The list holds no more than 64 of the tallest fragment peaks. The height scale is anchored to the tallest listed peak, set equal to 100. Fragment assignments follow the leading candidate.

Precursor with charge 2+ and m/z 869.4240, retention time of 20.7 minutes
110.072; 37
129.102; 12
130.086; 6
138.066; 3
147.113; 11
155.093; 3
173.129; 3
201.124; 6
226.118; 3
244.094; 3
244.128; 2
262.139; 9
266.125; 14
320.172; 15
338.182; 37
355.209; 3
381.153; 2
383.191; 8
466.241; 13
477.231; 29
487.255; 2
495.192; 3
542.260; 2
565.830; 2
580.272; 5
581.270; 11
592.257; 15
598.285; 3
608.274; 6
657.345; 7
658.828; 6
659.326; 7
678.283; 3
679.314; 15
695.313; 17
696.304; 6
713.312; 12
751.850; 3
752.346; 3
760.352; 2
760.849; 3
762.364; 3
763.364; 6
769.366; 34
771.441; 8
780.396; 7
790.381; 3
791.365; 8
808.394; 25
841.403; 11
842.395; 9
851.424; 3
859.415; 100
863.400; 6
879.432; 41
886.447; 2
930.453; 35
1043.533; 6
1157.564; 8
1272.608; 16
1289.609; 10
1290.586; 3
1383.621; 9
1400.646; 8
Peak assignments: 147.113 = y1, 262.139 = y2, 477.231 = y4, 592.257 = y5, 762.364 = y7, 859.415 = y8, 930.453 = y9, 1043.533 = y10, 1272.608 = y12, 769.366 = y14++, 201.124 = b2, 338.182 = b3, 466.241 = b4, 581.270 = b5, 695.313 = b6, 808.394 = b7, 879.432 = b8, 129.102 = y1-H2O, 130.086 = y1-NH3, 244.128 = y2-H2O, 841.403 = y8-H2O, 842.395 = y8-NH3, 760.849 = y14-NH3++, 320.172 = b3-H2O, 678.283 = b6-NH3, 790.381 = b7-H2O, 791.365 = b7-NH3, 173.129 = a2, 780.396 = a7, 226.118 = int APG, 244.094 = int QD, 266.125 = int HQ, 381.153 = int HQD, 383.191 = int PGLD, 495.192 = int HQDN, 598.285 = int PGLDSQ, 110.072 = Imm-H
Top hit: SLHQDNLAPGLDSQDK [0.99]
Mods: none | Elemental formula: C72H116N22O28 | Precursor mass error: +0.3 ppm | Share of listed intensity explained: 79% | Backbone bonds with an ion: 12 of 15 | Protein match: Zinc finger and BTB domain-containing protein 7B (ZBTB7B, O15156) | Position in protein: 320-335 | Neutral mass: 1736.833 Da

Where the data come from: Taxonomy: Homo sapiens. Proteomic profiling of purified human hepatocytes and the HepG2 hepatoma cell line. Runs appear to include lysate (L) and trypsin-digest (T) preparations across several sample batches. Sample details: method: Q Exactive, LC-MS/MS. Fragmentation technique: HCD.